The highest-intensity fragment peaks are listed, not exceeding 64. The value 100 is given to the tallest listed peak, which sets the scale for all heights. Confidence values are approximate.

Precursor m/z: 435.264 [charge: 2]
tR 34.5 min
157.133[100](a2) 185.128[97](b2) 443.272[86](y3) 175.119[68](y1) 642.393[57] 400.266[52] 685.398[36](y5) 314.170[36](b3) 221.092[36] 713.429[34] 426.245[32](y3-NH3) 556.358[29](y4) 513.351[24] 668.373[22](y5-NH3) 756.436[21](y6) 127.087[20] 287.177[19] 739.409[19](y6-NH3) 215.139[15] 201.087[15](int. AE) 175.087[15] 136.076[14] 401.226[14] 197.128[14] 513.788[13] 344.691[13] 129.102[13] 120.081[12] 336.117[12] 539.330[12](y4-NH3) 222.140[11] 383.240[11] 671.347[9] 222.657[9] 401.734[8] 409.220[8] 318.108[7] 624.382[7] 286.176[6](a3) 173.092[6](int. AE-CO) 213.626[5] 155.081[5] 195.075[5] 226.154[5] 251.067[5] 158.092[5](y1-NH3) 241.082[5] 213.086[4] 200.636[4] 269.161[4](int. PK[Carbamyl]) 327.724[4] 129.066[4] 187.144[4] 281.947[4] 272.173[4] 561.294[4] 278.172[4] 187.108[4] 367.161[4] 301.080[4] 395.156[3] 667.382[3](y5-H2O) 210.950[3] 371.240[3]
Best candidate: LAEIPK[Carbamyl]R
How sure: 90%
Mods: carbamylation on K6
Calculated mass: 868.5131 Da
Matched intensity: 53%
Backbone bonds with an ion: 5 of 6
From protein: PCI domain-containing protein (PTSG_10905, F2URC3)
Protein positions: 759-765
Taxon: Salpingoeca rosetta
Residues the ladder does not order: P5-K6

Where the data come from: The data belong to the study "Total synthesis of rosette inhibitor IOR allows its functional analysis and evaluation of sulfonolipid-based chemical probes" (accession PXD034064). Enzyme: trypsin.